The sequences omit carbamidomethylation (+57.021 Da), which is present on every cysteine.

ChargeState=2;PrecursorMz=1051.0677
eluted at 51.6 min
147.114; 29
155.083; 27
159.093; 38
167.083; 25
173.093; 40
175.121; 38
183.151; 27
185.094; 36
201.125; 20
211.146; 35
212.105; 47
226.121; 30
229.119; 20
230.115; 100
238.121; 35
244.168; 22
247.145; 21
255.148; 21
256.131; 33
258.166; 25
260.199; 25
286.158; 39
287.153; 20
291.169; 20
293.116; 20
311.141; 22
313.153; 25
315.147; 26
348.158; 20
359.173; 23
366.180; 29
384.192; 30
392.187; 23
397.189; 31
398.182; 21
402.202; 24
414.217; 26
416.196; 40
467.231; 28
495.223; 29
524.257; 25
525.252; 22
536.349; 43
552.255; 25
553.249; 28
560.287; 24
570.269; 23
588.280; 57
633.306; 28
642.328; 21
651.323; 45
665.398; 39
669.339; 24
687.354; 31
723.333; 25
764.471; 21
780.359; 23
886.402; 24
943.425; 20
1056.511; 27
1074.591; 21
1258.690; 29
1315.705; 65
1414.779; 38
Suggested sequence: ATTQWVVGPSYFVEYLIK 0.99
Modifications: none
Elemental formula: C102H149N21O27
Calculated monoisotopic mass: 2100.0932 Da
Error: +13.2 ppm
Matched intensity: 39%
Cleavages seen: 11 of 17
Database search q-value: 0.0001
Species: Rattus norvegicus
Observed mass: 2100.121 Da
Order taken from the database: A1-T2, T3-Q4, P9-S10, Y11-V13, Y15-L16
Matched peaks: 147.114 y1, 155.083 b2-H2O, 159.093 Imm-W, 173.093 b2, 256.131 b3-H2O, 260.199 y2, 348.158 PSY internal, 384.192 b4-H2O, 392.187 VEY internal, 402.202 b4, 414.217 QWV internal, 416.196 TQW internal, 536.349 y4, 560.287 a5, 570.269 b5-H2O, 588.280 b5, 665.398 y5, 669.339 b6-H2O, 687.354 b6, 1074.591 y8, 1258.690 y10, 1315.705 y11, 1414.779 y12

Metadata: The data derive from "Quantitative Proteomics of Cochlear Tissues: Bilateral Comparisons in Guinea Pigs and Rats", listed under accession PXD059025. The study's record names Rattus norvegicus and Cavia porcellus. The sample: run type: fraction series; material: cochlea (whole tissue); health: healthy; extract: SDS-PAGE in-gel trypsin digest; fraction: gel slice 4. The protease here was trypsin. Data were collected with HCD fragmentation on Q Exactive.